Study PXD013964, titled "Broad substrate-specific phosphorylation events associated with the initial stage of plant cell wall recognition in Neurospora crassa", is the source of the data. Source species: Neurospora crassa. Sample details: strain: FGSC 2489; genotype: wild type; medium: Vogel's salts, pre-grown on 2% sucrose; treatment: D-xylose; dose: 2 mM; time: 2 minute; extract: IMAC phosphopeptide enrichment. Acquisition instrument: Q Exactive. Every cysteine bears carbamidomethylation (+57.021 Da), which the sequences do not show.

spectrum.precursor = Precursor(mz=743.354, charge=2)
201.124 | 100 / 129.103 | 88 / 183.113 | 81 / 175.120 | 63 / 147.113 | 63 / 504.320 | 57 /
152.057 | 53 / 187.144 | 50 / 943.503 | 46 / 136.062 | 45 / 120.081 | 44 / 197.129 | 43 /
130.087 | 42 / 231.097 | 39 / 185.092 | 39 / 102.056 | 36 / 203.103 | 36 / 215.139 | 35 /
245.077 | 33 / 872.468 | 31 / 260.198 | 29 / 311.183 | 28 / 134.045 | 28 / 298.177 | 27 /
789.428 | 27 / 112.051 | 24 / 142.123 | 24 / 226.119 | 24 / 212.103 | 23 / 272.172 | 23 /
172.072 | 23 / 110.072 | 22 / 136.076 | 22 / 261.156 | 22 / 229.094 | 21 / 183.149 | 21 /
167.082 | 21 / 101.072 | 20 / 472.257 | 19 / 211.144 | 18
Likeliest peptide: ITTEAT(ph)GNNPFLK
Match probability: 0.98
Other possibilities: n/a
Modified residues: phosphorylation on T6
Share of listed intensity explained: 43%
Residues the ladder does not order: I1-T2, T3-T6, G7-N9, P10-F11
Interpreted peaks:
  147.113 y1
  260.198 y2
  504.320 y4
  789.428 y7
  215.139 b2
  129.103 y1-H2O
  130.087 y1-NH3
  872.468 y8-H3PO4
  943.503 y9-H3PO4
  472.257 y9-H3PO4++
  197.129 b2-H2O
  298.177 b3-H2O
  187.144 a2
  102.056 immonium E
  120.081 immonium F